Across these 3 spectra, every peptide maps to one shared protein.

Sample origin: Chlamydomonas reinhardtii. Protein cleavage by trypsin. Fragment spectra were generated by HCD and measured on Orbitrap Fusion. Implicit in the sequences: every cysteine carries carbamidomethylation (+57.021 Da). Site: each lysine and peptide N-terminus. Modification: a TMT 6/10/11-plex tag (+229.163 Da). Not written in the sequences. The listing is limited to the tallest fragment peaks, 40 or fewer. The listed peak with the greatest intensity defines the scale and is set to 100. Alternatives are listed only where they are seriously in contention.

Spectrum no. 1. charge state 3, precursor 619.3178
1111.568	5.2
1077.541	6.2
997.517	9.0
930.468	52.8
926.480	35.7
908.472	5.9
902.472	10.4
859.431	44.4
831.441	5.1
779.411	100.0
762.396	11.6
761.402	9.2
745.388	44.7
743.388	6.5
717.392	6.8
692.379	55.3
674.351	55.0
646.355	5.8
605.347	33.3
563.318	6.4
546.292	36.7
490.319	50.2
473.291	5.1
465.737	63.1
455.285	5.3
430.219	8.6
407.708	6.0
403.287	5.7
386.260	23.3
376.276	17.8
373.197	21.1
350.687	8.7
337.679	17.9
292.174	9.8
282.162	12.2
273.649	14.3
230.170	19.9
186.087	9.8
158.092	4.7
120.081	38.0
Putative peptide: GVCQANAFSSDNK (0.99)
Marked peaks:
1111.568	5.2 (y8)
1077.541	6.2 (b8)
997.517	9.0 (y7)
930.468	52.8 (b7)
926.480	35.7 (y6)
908.472	5.9 (y6-H2O)
902.472	10.4 (a7)
859.431	44.4 (b6)
831.441	5.1 (a6)
779.411	100.0 (y5)
762.396	11.6 (n/a)
761.402	9.2 (y5-H2O)
745.388	44.7 (b5)
743.388	6.5 (n/a)
717.392	6.8 (a5)
692.379	55.3 (y4)
674.351	55.0 (b4)
646.355	5.8 (a4)
605.347	33.3 (y3)
563.318	6.4 (n/a)
546.292	36.7 (b3)
490.319	50.2 (y2)
473.291	5.1 (y2-NH3)
465.737	63.1 (n/a)
455.285	5.3 (n/a)
430.219	8.6 (n/a)
407.708	6.0 (n/a)
403.287	5.7 (n/a)
386.260	23.3 (b2)
376.276	17.8 (y1)
373.197	21.1 (n/a)
350.687	8.7 (n/a)
337.679	17.9 (n/a)
292.174	9.8 (n/a)
282.162	12.2 (n/a)
273.649	14.3 (n/a)
230.170	19.9 (tag ion)
186.087	9.8 (AN internal)
158.092	4.7 (AN-CO internal)
120.081	38.0 (Imm-F)

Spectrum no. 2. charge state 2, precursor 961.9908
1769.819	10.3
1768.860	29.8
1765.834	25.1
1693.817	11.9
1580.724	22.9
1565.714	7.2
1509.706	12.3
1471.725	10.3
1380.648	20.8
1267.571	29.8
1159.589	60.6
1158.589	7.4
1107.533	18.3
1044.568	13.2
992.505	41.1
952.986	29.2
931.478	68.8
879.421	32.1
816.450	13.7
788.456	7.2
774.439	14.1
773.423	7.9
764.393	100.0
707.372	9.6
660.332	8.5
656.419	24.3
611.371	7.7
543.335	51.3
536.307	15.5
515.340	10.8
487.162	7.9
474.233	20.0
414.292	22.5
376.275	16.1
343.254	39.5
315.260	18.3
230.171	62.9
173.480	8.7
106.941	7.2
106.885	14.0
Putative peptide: LAELCDIDGGNCK (0.99)
Marked peaks:
1769.819	10.3 (n/a)
1768.860	29.8 (n/a)
1765.834	25.1 (n/a)
1693.817	11.9 (n/a)
1580.724	22.9 (y12)
1565.714	7.2 (n/a)
1509.706	12.3 (n/a)
1471.725	10.3 (n/a)
1380.648	20.8 (y10)
1267.571	29.8 (y9)
1159.589	60.6 (b8)
1158.589	7.4 (n/a)
1107.533	18.3 (y8)
1044.568	13.2 (b7)
992.505	41.1 (y7)
952.986	29.2 (parent-H2O++)
931.478	68.8 (b6)
879.421	32.1 (y6)
816.450	13.7 (b5)
788.456	7.2 (a5)
774.439	14.1 (n/a)
773.423	7.9 (n/a)
764.393	100.0 (y5)
707.372	9.6 (y4)
660.332	8.5 (n/a)
656.419	24.3 (b4)
611.371	7.7 (n/a)
543.335	51.3 (b3)
536.307	15.5 (y2)
515.340	10.8 (a3)
487.162	7.9 (n/a)
474.233	20.0 (n/a)
414.292	22.5 (b2)
376.275	16.1 (y1)
343.254	39.5 (b1)
315.260	18.3 (a1)
230.171	62.9 (tag ion)
173.480	8.7 (n/a)
106.941	7.2 (n/a)
106.885	14.0 (n/a)

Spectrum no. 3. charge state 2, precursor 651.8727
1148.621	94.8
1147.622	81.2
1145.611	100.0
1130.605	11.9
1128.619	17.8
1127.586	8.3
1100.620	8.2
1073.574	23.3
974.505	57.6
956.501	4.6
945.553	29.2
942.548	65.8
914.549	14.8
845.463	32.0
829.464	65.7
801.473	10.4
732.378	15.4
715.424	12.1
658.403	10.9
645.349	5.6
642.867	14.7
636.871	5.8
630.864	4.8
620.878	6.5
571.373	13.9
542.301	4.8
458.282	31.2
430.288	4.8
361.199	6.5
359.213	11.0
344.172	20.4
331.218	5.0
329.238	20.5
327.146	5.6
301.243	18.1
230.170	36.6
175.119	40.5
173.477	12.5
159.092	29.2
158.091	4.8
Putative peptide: VEISGNLWR (0.99)
Marked peaks:
1148.621	94.8 (n/a)
1147.622	81.2 (n/a)
1145.611	100.0 (n/a)
1130.605	11.9 (n/a)
1128.619	17.8 (b8)
1127.586	8.3 (n/a)
1100.620	8.2 (n/a)
1073.574	23.3 (n/a)
974.505	57.6 (y8)
956.501	4.6 (y8-H2O)
945.553	29.2 (n/a)
942.548	65.8 (b7)
914.549	14.8 (a7)
845.463	32.0 (y7)
829.464	65.7 (b6)
801.473	10.4 (a6)
732.378	15.4 (y6)
715.424	12.1 (b5)
658.403	10.9 (b4)
645.349	5.6 (y5)
642.867	14.7 (parent-H2O++)
636.871	5.8 (n/a)
630.864	4.8 (n/a)
620.878	6.5 (n/a)
571.373	13.9 (b3)
542.301	4.8 (n/a)
458.282	31.2 (b2)
430.288	4.8 (a2)
361.199	6.5 (y2)
359.213	11.0 (n/a)
344.172	20.4 (y2-NH3)
331.218	5.0 (n/a)
329.238	20.5 (b1)
327.146	5.6 (n/a)
301.243	18.1 (a1)
230.170	36.6 (tag ion)
175.119	40.5 (y1)
173.477	12.5 (n/a)
159.092	29.2 (Imm-W)
158.091	4.8 (y1-NH3)

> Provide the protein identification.
Pherophorin domain-containing protein (CHLRE_10g451752v5, A0A2K3DB82).

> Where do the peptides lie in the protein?
VEISGNLWR (117-125), LAELCDIDGGNCK (172-184), GVCQANAFSSDNK (534-546).

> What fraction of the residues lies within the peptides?
Residues covered: 35; residues in the protein: 553; coverage: 6%.